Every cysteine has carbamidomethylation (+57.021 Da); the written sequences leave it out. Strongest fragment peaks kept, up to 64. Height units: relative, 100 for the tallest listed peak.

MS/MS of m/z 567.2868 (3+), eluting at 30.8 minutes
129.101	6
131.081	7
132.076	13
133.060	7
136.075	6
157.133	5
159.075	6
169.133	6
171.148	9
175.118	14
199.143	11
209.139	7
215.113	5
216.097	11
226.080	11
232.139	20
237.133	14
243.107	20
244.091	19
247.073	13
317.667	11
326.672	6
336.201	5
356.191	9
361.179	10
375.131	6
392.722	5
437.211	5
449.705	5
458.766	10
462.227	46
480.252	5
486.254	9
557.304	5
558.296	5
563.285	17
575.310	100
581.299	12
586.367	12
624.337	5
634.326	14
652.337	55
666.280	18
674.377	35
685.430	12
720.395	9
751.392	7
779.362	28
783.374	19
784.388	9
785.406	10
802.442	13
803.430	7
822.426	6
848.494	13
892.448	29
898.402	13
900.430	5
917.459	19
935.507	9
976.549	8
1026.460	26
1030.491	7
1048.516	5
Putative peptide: HVVGSTAMDQVLTEGR (very high)
Modifications: none | Formula: C70H118N22O25S | Calculated mass: 1698.8359 Da | Share of listed intensity explained: 64% | Backbone bonds with an ion: 13 of 15 | Precursor neutral mass: 1698.839 Da | Residues the ladder does not order: H1-V2, G4-S5
Labelled peaks: y1 175.118, y2 232.139, y3 361.179, y4 462.227, y5 575.310, y6 674.377, y7 802.442, y8 917.459, b2 237.133, b3 336.201, b5 480.252, b6 581.299, b7 652.337, b7++ 326.672, b8 783.374, b9 898.402, b9++ 449.705, b10 1026.460, y2-NH3 215.113, y5-H2O 557.304, y7-NH3 785.406, y8-NH3 900.430, y9-H2O 1030.491, b6-H2O 563.285, b7-H2O 634.326, b7-H2O++ 317.667, a2 209.139, int VV-CO 171.148, int VV 199.143, int DQ 244.091, int MD 247.073, int MDQ 375.131
Likely also present: SAGAYVQIVAR (2+, m/z 567.82): b2 159.075, b3 216.097, y5 586.367, y6 685.430, y7 848.494, y9 976.549

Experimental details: Digestion protease: trypsin. The fragmentation method was HCD, and the measurements were made on Orbitrap Exploris 480.